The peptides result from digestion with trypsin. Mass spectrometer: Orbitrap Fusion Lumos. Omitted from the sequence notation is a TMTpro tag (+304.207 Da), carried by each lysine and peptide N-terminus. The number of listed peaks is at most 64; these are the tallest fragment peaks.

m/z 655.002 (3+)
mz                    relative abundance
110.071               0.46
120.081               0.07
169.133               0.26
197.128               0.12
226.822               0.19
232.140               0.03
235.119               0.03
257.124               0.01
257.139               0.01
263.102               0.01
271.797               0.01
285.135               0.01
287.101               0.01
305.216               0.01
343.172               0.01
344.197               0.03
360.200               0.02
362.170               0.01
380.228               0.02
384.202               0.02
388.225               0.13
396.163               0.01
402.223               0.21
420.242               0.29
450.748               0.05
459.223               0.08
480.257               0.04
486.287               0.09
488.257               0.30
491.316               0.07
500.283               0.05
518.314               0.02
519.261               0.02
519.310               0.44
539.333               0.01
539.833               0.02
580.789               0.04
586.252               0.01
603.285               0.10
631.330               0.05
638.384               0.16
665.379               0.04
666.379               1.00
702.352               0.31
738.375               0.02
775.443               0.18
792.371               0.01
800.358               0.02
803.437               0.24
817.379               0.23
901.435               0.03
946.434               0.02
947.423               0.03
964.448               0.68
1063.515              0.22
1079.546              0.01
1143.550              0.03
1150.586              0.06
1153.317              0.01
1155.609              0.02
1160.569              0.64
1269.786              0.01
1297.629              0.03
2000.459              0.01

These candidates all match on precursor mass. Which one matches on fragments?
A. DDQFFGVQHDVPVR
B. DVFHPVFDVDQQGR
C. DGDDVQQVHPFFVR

Option B, DVFHPVFDVDQQGR.

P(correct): 0.99
Peak annotations:
mz,ion
110.071,imm(H)
120.081,imm(F)
169.133,internal PV-CO
197.128,internal PV
232.140,y2
235.119,internal HP
257.124,internal QQ
257.139,internal FH-CO
263.102,internal FD
285.135,internal FH
305.216,intact tag
343.172,y3-NH3
344.197,internal PVF
360.200,y3
362.170,internal VFD
384.202,internal VFH
402.223,b4++
420.242,b1
450.748,b5++
459.223,internal PVFD
488.257,y4
491.316,a2
500.283,b6++
519.310,b2
580.789,y10++
586.252,y5-NH3
603.285,y5
631.330,b8++
638.384,a3
666.379,b3
702.352,y6
738.375,b10++
775.443,a4
800.358,y7-NH3
803.437,b4
817.379,y7
946.434,y8-H2O
947.423,y8-NH3
964.448,y8
1063.515,y9
1143.550,y10-NH3
1160.569,y10
1297.629,y11